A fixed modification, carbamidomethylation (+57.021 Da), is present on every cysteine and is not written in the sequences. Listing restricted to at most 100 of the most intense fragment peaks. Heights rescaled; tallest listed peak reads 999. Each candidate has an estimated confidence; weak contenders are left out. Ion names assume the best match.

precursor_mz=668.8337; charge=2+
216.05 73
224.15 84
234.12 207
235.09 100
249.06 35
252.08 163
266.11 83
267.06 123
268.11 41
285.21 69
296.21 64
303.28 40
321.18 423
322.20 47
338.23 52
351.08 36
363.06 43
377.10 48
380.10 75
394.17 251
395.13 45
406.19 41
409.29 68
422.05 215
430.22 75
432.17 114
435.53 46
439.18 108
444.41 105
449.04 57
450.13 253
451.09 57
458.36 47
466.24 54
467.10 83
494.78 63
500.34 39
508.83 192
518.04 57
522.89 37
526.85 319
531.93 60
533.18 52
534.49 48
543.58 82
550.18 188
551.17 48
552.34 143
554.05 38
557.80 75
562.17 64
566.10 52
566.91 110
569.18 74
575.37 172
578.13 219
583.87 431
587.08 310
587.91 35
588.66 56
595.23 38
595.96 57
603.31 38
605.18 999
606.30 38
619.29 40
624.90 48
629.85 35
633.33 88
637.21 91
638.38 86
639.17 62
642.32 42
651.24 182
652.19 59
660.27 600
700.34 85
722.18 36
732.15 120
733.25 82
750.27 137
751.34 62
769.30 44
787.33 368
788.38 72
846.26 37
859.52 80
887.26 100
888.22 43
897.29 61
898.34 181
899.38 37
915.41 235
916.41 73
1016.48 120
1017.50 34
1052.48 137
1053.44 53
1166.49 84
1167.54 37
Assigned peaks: y2 +SK (234.12) | y3 +S (321.18) | y4 +E (450.13) | y5 +H (587.08) | y6 +L (700.34) | y7 +S (787.33) | y8 +Q (915.41) | y9 +H (1052.48) | y9^2+ (526.85) | y10 +N (1166.49) | y10^2+ (583.87) | y11^2+ +V (633.33) | b3 +AVN (285.21) | b4 +H (422.05) | b5 +Q (550.18) | b6 +S (637.21) | b7 +L (750.27) | b8 +H (887.26) | b8^2+ (444.41) | b9 +E (1016.48) | b9^2+ (508.83) | b10^2+ +S (552.34) | y2-H2O (216.05) | y4-H2O (432.17) | y5-H2O (569.18) | y7-H2O (769.30) | y8-NH3 (898.34) | b3-H2O (267.06) | b5-NH3 (533.18) | b6-H2O (619.29) | a4 or y7^2+ (394.17) | y4 isotope (451.09) | b5 isotope (551.17) | y5 isotope (587.91) | b7 isotope (751.34) | y7 isotope (788.38) | b8 isotope (888.22) | y8-NH3 isotope (899.38) | y8 isotope (916.41) | b9 isotope (1017.50) | y9 isotope (1053.44) | y10 isotope (1167.54)
Proposed peptides:
#1 AVNHQSLHESSK (confident)
Elemental formula: C55H89N19O20 | Theoretical neutral mass: 1335.6531 Da | Error: -0.2 ppm | Matched intensity: 52% | Taxon: Bacillus subtilis | Observed mass: 1335.653 Da | Peptide ends: one end was not made by the enzyme | Stretches of unproven order: S11-K12

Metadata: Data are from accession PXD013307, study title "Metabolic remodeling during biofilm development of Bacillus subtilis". Source organism: Bacillus subtilis subsp. subtilis NCIB 3610 = ATCC 6051 = DSM 10. Sample conditions: strain: NCIB 3610; material: pellicle biofilm cells; time: 28 h. Proteolysis: trypsin. Fragmentation | HCD. Fragment m/z values are accurate only to about 0.5.